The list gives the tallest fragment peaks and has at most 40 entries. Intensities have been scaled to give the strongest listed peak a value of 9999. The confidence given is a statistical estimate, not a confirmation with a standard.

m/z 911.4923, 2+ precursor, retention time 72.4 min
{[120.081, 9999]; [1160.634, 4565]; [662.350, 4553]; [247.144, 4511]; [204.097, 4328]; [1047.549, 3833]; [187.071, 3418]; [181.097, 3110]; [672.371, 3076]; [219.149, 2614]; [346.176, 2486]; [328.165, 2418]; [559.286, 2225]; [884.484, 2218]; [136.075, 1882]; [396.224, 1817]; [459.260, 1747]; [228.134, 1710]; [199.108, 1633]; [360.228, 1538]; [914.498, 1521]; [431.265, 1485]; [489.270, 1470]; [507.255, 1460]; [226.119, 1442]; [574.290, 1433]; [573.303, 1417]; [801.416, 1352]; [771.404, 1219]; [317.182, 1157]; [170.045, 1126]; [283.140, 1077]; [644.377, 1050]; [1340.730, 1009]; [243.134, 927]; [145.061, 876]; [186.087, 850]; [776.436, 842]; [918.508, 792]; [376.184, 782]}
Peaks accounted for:
- 204.097: y_2+
- 317.182: y_3+
- 662.350: y_6+
- 247.144: b_2+
- 360.228: b_3+
- 489.270: b_4+
- 771.404: b_7+
- 884.484: b_8+
- 1047.549: b_9+
- 1160.634: b_10+
- 186.087: y_2-H2O+
- 187.071: y_2-NH3+
- 1340.730: b_12-H2O+
- 219.149: a_2+
- 181.097: int PT-H2O
- 199.108: int PT
- 226.119: int PQ
- 228.134: int LN
- 243.134: int IE
- 283.140: int PQG
- 328.165: int PTF-H2O
- 346.176: int PTF
- 396.224: int PQGL
- 459.260: int LPTF
- 559.286: int PQGLY
- 573.303: int PTFLN
- 672.371: int PQGLYL
- 120.081: immonium F
- 136.075: immonium Y
Peptide call: FVIEPQGLYLPTFLNA [firm, 99%]
Molecular formula: C89H132N18O23 | Precursor mass error: -0.7 ppm | Cleavages seen: 9 of 15 | Observed mass: 1820.970 Da | Termini: one end was not made by the enzyme | Order taken from the database: F1-V2, P5-G7, P11-F13, N15-A16

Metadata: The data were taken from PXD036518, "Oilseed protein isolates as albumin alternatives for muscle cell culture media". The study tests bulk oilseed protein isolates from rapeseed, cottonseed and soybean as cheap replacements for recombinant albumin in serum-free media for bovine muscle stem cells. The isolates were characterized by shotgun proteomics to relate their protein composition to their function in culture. Experimental condition: organism: Brassica napus; material: rapeseed protein isolate; extract: alkaline extraction, acid precipitation, soluble at pH 7.2, ultrafiltration 3 kDa. Digestion protease: trypsin. Which instrument and fragmentation? Orbitrap Exploris 480 and HCD.